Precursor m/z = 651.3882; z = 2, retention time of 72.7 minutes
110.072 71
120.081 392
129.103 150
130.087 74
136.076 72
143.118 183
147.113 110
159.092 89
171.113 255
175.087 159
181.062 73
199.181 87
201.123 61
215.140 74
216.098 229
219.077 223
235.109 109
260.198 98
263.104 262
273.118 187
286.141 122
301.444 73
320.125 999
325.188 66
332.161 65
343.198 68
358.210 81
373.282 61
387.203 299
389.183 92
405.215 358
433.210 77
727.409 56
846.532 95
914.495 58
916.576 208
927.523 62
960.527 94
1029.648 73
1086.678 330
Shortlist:
1. SQGLSELTLLLK, confident
Monoisotopic mass: 1300.7602 Da | Share of listed intensity explained: 24% | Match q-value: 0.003 | Protein match: eIF5-mimic protein 2-A (bzw1a, Q6PD83) | Position in protein: 333-344 | Observed mass: 1300.762 Da | Order taken from the database: S1-Q2, S5-L9
Marked peaks:
110.072 71 unassigned
120.081 392 unassigned
129.103 150 y1-H2O+
130.087 74 y1-NH3+
136.076 72 unassigned
143.118 183 unassigned
147.113 110 y1+
159.092 89 unassigned
171.113 255 unassigned
175.087 159 unassigned
181.062 73 unassigned
199.181 87 unassigned
201.123 61 unassigned
215.140 74 unassigned
216.098 229 b2+
219.077 223 unassigned
235.109 109 unassigned
260.198 98 y2+
263.104 262 unassigned
273.118 187 b3+
286.141 122 unassigned
301.444 73 unassigned
320.125 999 unassigned
325.188 66 unassigned
332.161 65 unassigned
343.198 68 unassigned
358.210 81 unassigned
373.282 61 y3+
387.203 299 unassigned
389.183 92 unassigned
405.215 358 unassigned
433.210 77 unassigned
727.409 56 unassigned
846.532 95 unassigned
914.495 58 unassigned
916.576 208 y8+
927.523 62 unassigned
960.527 94 unassigned
1029.648 73 y9+
1086.678 330 y10+

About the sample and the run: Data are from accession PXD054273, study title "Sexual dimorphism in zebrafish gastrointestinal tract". Taxon: Danio rerio. The sample: material: gastrointestinal tract. Proteolytic enzyme: trypsin. Spectra from Q Exactive HF, fragmentation method HCD.